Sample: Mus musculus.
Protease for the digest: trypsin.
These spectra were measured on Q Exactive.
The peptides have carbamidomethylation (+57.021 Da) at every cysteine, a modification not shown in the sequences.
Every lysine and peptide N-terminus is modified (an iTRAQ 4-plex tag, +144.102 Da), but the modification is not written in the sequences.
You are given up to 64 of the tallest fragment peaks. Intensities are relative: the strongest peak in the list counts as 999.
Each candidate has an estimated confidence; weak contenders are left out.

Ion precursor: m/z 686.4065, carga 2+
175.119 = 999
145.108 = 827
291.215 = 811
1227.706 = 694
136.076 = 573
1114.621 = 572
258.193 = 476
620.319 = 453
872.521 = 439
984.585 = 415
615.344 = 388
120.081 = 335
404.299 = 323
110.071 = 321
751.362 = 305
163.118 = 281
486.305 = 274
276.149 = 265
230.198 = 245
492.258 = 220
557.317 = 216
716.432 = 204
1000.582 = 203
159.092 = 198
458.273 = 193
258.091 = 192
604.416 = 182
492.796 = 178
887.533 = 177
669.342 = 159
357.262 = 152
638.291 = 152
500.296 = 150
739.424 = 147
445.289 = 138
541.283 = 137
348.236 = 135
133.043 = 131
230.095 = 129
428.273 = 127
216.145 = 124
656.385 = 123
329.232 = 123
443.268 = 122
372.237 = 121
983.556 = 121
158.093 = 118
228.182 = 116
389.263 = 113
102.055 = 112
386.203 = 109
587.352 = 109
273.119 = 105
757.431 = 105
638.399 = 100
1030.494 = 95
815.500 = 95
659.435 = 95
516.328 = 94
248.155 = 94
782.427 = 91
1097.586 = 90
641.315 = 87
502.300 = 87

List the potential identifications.
LNQGVTLVLDR - 99%

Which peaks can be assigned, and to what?
145.108: whole tag, 158.093: y1-NH3, 175.119: y1, 230.198: a1, 258.193: b1, 273.119: y2-NH3, 372.237: b2, 386.203: y3-NH3, 500.296: b3, 502.300: y4, 557.317: b4, 656.385: b5, 716.432: y6, 739.424: b6-H2O, 757.431: b6, 815.500: y7, 872.521: y8, 983.556: y9-NH3, 1000.582: y9, 1097.586: y10-NH3, 1114.621: y10

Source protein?
Thymidylate kinase (Dtymk, P97930), residues 87 to 97.

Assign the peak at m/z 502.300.
The ion y4 accounts for m/z 502.300: the last 4 residues (VLDR), charge 1+.

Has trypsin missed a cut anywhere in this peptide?
It has none.